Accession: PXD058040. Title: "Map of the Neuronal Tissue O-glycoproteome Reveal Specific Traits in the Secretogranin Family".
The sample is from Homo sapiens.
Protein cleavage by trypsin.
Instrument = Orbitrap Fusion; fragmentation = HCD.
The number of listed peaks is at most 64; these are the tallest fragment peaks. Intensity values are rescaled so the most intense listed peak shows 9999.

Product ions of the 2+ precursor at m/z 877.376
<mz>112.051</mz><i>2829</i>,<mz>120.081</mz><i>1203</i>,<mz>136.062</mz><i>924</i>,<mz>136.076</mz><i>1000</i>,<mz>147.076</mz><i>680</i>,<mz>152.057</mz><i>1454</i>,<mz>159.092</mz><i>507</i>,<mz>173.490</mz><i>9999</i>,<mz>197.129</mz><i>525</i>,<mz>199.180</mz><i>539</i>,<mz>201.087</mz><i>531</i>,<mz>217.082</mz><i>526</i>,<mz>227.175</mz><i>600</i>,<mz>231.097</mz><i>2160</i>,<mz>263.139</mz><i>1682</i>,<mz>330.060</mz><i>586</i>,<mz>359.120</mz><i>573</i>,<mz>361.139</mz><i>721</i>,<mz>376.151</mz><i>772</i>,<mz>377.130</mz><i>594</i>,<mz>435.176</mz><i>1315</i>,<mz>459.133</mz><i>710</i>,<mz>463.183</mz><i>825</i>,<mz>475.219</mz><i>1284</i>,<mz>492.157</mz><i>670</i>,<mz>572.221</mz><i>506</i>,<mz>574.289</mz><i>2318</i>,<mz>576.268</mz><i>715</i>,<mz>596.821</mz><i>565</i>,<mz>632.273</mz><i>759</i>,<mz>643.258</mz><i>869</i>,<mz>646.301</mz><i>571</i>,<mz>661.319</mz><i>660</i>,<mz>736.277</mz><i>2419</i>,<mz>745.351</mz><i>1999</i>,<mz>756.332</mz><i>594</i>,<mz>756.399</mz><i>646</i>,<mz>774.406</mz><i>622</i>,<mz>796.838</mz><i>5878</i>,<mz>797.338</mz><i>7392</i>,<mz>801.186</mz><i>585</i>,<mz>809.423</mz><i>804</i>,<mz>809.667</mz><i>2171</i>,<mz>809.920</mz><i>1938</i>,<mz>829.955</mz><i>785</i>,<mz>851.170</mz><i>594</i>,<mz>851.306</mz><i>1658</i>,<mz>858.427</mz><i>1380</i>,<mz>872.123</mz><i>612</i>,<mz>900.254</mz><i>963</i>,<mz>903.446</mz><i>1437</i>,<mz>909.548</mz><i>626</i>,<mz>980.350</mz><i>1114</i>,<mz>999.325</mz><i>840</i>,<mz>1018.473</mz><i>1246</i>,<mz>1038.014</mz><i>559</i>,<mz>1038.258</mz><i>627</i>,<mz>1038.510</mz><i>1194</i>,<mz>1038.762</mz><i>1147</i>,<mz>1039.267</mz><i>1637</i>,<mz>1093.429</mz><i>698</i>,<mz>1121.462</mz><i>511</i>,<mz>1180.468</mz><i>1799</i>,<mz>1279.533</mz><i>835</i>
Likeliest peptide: DYPVVSIEDPFDQDD, 99%
Mods: none
Theoretical neutral mass: 1752.7366 Da
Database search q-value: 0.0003
Cleavage: one end was not made by the enzyme
Fragment assignments: 120.081: imm F, 136.076: imm Y, 359.120: y3-H2O, 376.151: b3, 377.130: y3, 475.219: b4, 492.157: y4, 574.289: b5, 661.319: b6, 736.277: y6, 756.399: b7-H2O, 774.406: b7, 851.306: y7, 903.446: b8, 980.350: y8, 1018.473: b9, 1093.429: y9, 1180.468: y10, 1279.533: y11